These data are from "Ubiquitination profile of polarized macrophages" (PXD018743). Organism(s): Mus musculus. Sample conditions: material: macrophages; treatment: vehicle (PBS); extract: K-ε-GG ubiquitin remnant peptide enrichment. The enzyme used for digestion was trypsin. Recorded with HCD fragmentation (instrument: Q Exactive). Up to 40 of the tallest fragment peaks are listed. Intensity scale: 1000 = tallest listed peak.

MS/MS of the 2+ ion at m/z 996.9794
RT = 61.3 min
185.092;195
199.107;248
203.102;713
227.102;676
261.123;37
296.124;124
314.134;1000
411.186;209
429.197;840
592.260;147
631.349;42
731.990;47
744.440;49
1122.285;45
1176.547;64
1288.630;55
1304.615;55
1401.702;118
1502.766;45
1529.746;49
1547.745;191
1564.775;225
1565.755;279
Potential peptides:
1. LFQK[GG]LEENGDLYPESP - high, 90%
Modified residues: a diglycine remnant of ubiquitin on K4
Molecular formula: C89H133N21O31
Calculated mass: 1991.9476 Da
Error: -1.7 ppm
Matched intensity: 87%
Bond coverage: 6 of 15
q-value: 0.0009
From protein: WD repeat-containing protein 41 (Wdr41, Q3UDP0)
Protein's organism: Mus musculus
Observed mass: 1991.944 Da
Peak assignments: 185.092 = y2-18; 199.107 = internal PE-28; 203.102 = y2; 227.102 = internal PE; 261.123 = internal YP; 314.134 = y3-18; 411.186 = y4-18; 429.197 = y4; 592.260 = y5; 631.349 = b4; 744.440 = b5; 1288.630 = b10; 1401.702 = b11; 1547.745 = b12-17; 1564.775 = b12